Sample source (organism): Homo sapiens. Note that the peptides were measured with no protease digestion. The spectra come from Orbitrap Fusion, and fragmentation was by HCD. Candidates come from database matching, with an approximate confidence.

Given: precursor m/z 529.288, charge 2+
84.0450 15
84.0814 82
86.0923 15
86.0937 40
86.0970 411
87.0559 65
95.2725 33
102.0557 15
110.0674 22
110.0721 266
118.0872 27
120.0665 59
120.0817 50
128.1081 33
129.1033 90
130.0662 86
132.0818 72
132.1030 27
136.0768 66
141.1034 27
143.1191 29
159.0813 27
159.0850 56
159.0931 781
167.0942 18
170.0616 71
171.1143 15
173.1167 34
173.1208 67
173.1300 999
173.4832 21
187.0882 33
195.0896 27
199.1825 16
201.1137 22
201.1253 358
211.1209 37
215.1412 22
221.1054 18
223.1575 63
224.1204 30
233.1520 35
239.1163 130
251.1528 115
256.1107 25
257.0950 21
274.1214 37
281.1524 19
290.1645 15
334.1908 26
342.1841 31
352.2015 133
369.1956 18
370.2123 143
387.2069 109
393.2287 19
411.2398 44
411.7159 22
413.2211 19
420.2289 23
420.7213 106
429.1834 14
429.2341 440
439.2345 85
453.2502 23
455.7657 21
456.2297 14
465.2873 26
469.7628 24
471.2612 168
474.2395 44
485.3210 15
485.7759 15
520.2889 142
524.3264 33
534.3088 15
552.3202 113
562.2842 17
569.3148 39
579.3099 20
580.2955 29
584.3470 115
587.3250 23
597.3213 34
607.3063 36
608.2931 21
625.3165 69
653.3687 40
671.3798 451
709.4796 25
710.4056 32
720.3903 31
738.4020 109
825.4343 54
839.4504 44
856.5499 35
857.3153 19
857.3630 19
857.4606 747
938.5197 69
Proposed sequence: SLWSLTHLT 99%
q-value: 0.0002; Observed mass: 1056.561 Da
Explained peaks: imm L/I 86.0970; y1-H2O 102.0557; imm H 110.0721; y1 120.0665; imm W 159.0931; a2 173.1300; b2 201.1253; internal-TH-CO 211.1209; y2-H2O 215.1412; internal-TH-H2O 221.1054; internal-HL-CO 223.1575; y2 233.1520; internal-TH 239.1163; internal-HL 251.1528; internal-WS-H2O 256.1107; internal-WS 274.1214; y3-H2O 352.2015; b3-H2O 369.1956; y3 370.2123; b3 387.2069; b7++ 413.2211; y7-H2O++ 420.2289; y7++ 429.2341; internal-SLTH 439.2345; y4-H2O 453.2502; b4-H2O 456.2297; internal-LTHL 465.2873; b8++ 469.7628; y4 471.2612; b4 474.2395; y8++ 485.7759; p-H2O++ 520.2889; b5-H2O 569.3148; y5 584.3470; b5 587.3250; y6-H2O 653.3687; y6 671.3798; b7 825.4343; y7-H2O 839.4504; y7 857.4606; b8 938.5197